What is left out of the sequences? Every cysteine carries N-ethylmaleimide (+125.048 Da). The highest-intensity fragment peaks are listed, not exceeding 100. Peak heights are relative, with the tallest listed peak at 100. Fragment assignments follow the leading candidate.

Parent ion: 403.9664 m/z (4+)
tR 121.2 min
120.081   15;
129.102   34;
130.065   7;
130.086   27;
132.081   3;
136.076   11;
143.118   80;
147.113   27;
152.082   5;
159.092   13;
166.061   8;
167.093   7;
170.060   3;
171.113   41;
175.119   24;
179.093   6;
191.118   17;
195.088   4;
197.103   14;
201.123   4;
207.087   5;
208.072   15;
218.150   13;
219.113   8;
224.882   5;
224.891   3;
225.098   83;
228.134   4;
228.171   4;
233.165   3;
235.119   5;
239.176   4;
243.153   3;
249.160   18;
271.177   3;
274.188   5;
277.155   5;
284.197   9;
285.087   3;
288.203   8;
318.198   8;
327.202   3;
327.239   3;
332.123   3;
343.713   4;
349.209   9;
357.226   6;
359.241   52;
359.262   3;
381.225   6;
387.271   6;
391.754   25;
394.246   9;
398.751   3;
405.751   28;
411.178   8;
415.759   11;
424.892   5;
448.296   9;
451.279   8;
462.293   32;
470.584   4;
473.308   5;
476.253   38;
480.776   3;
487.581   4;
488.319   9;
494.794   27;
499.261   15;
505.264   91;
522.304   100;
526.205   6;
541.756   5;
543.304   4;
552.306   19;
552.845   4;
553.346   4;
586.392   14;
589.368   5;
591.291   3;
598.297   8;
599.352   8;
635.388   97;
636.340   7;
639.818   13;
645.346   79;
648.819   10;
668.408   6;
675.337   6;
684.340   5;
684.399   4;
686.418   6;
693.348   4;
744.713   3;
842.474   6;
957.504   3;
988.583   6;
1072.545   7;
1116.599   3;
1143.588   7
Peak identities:
ion	m/z
y1	147.11
y2	218.15
y7 2+	415.76
y8 2+	451.28
y9	988.58
y9 2+	494.79
y10 2+	552.31
y11 2+	645.35
y12 3+	476.25
y13 3+	505.26
b10 2+	591.29
y1-H2O	129.10
y1-NH3	130.09
y2-NH3	201.12
y11-H2O 2+	636.34
internal SHW	411.18
internal SHWD	526.21
imm(W)	159.09
Proposed peptide: VSHWDSAIRELTAK
How sure: very high
Molecular formula: C71H113N21O22 | Calculated mass: 1611.8369 Da | Precursor error: -0.3 ppm | Matched intensity: 29% | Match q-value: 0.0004 | Protein: Tubulin-specific chaperone D (Tbcd, Q9VQ78) | Protein positions: 566-579 | Taxon: Drosophila melanogaster | Measured neutral mass: 1611.836 Da | Residues the ladder does not order: I8-E10, L11-T12

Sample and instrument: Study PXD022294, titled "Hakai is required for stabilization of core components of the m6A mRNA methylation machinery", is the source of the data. Material from Drosophila melanogaster was analysed. The sample: strain: S2R+; material: cells; genotype: control knockdown (lacZ dsRNA). For digestion, trypsin was used. Acquisition: HCD on Q Exactive Plus.